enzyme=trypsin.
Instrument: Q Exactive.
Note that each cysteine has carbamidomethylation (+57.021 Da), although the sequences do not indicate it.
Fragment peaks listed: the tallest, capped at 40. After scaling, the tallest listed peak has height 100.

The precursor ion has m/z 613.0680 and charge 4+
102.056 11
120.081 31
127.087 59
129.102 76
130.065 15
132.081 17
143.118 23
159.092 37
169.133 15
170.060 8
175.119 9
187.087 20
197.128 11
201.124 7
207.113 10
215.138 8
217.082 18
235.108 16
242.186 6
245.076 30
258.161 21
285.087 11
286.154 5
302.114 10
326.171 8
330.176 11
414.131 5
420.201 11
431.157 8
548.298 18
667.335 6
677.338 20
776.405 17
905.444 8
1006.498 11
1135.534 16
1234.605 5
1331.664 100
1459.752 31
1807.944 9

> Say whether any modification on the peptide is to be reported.
No, none.

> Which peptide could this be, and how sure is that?
VWDEISFIKPVETEVEKMNR - very strong

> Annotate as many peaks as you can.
{"175.12": "y1+", "420.20": "y3+", "548.30": "y4+", "677.34": "y5+", "776.41": "y6+", "905.44": "y7+", "1006.50": "y8+", "1135.53": "y9+", "1234.61": "y10+", "1331.66": "y11+", "1459.75": "y12+", "286.15": "b2+", "258.16": "a2+", "169.13": "int(PV-CO)", "197.13": "int(PV)", "201.12": "int(IS)", "207.11": "int(SF-CO)", "217.08": "int(DE-CO)", "235.11": "int(SF)", "242.19": "int(IK)", "245.08": "int(DE)", "302.11": "int(WD)", "326.17": "int(PVE)", "431.16": "int(WDE)", "102.06": "immonium E", "120.08": "immonium F", "159.09": "immonium W"}

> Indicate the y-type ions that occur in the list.
y1, y3, y4, y5, y6, y7, y8, y9, y10, y11 and y12.